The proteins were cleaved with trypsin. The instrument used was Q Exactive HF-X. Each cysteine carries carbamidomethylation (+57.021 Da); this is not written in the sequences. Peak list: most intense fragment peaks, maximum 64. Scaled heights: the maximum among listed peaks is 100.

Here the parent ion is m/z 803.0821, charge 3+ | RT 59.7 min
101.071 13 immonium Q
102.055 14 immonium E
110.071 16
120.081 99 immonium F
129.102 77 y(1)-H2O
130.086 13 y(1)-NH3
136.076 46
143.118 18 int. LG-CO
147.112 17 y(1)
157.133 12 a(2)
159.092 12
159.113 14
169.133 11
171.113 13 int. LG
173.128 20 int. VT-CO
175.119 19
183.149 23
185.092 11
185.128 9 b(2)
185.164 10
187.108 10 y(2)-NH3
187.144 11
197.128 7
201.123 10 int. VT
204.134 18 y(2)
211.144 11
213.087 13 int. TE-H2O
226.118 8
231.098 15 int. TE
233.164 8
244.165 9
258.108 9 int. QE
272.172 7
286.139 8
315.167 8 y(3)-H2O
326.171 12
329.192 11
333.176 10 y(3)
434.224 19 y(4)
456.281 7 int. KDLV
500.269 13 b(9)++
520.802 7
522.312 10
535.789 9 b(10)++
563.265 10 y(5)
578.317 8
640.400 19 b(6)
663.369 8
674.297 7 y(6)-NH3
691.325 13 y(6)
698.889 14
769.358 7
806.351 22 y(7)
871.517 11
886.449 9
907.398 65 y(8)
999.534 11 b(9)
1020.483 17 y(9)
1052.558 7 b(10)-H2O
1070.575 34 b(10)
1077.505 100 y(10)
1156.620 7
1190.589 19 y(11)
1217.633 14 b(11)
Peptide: ALKDLVTEEAFLGITDQETEGK
Confidence: 99%
Chemical formula: C105H171N25O39
Precursor error: +3.3 ppm
Explained intensity: 70%
Measured neutral mass: 2406.224 Da
Order not fixed by the main ion series: A1-L2, K3-V6, T7-E9